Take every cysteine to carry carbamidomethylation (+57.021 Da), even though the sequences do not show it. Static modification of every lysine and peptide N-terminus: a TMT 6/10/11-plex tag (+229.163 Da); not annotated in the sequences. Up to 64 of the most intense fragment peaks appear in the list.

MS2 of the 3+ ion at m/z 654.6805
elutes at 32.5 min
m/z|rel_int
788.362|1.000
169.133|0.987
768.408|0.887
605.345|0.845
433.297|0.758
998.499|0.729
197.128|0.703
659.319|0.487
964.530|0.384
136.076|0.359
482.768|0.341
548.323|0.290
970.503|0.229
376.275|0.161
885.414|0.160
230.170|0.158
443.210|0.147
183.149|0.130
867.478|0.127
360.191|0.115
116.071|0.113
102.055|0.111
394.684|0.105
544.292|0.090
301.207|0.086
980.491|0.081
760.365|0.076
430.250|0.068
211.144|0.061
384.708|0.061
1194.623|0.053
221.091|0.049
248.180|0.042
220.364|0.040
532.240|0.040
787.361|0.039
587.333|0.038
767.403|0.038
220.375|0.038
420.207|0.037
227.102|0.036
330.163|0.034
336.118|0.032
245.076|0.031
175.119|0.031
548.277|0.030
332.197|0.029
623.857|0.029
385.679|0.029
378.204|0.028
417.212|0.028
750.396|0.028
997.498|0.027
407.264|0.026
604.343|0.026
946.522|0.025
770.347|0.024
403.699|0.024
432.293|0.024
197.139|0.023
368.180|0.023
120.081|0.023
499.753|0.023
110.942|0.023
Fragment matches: 376.275 (y1 +K) | 433.297 (y2 +G) | 548.323 (y3 +D) | 605.345 (y4 +G) | 768.408 (y5 +Y) | 384.708 (y5²⁺) | 867.478 (y6 +V) | 964.530 (y7 +P) | 482.768 (y7²⁺) | 301.207 (b1 +A) | 430.250 (b2 +E) | 544.292 (b3 +N) | 659.319 (b4 +D) | 788.362 (b5 +E) | 885.414 (b6 +P) | 998.499 (b7 +L) | 1194.623 (b9 +PV) | 587.333 (y4-H2O) | 750.396 (y5-H2O) | 946.522 (y7-H2O) | 770.347 (b5-H2O) | 980.491 (b7-H2O) | 760.365 (a5) | 970.503 (a7) | 169.133 (PV-CO internal) | 183.149 (PL-CO internal) | 197.128 (PV internal) | 211.144 (PL internal) | 221.091 (YG internal) | 227.102 (EP internal) | 245.076 (DE internal) | 336.118 (YGD internal) | 360.191 (PVY internal) | 407.264 (PLPV internal) | 417.212 (PVYG internal) | 532.240 (PVYGD internal) | 102.055 (Imm-E) | 136.076 (Imm-Y) | 230.170 (tag ion)
Candidate: AENDEPLPVYGDGK (99%)
Mods: only the fixed ones | Elemental formula: C81[13C]8H138N18[15N]2O29 | Mass error: +2.5 ppm | Protein: dTDP-glucose 4,6-dehydratase (rfbB, A0ABX6NBG7) | Position in protein: 201-214

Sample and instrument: The material is from Oceanidesulfovibrio marinus. Recorded for this sample: run type: fraction series; strain: CS1; material: cells. Peptides were produced with trypsin as the protease. Acquisition: HCD on Q Exactive Plus.